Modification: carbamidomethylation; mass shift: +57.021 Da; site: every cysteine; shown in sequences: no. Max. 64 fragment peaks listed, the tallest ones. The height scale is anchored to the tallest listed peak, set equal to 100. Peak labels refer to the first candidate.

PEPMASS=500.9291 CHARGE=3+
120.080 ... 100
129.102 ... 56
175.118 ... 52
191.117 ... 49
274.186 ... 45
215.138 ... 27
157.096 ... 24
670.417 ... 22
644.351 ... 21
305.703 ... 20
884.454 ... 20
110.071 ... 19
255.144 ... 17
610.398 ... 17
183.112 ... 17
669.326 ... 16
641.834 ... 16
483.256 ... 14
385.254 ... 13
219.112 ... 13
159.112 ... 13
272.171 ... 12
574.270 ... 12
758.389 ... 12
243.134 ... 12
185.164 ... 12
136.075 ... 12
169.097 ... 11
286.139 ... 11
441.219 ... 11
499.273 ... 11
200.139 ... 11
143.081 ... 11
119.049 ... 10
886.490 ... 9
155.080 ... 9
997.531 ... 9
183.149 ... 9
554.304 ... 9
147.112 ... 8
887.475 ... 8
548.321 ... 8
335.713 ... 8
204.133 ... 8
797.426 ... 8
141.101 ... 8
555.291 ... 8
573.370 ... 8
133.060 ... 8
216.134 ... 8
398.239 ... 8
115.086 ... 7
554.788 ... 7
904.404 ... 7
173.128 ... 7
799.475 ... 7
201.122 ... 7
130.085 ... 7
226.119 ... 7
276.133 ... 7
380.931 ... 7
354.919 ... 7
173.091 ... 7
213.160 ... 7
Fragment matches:
110.071,imm(H)
120.080,imm(F)
175.118,y1
191.117,a2
219.112,b2
276.133,b3
286.139,internal-GVE
441.219,y3
499.273,y8++
554.304,y4
554.788,y9-H2O++
555.291,y9-H2O++ M+1
641.834,y11++
669.326,y5
797.426,y6
884.454,y7
997.531,y8
Proposed peptide: AFGVELSKDIHER (99%)
Mods: none; Molecular formula: C66H105N19O21; Precursor error: -5.2 ppm; Intensity explained: 38%; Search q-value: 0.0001; Protein: Uncharacterized protein (NITMOv2_3625, A0A0K2GHC7); Neutral mass: 1499.765 Da; Order not fixed by the main ion series: A1-F2, V4-E5, H11-E12

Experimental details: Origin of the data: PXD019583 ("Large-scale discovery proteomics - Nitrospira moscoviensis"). Derived from Nitrospira moscoviensis. Experimental condition: run type: fraction series; strain: M-1; genome: NZ_CP011801.1; material: cells; medium: NOB mineral salts medium with nitrite; setting: membrane bioreactor, steady state; extract: soluble protein fraction, high pH reversed-phase fractionated; fraction: high pH fraction 4. The proteins were cleaved with trypsin. Instrument of acquisition: Q Exactive.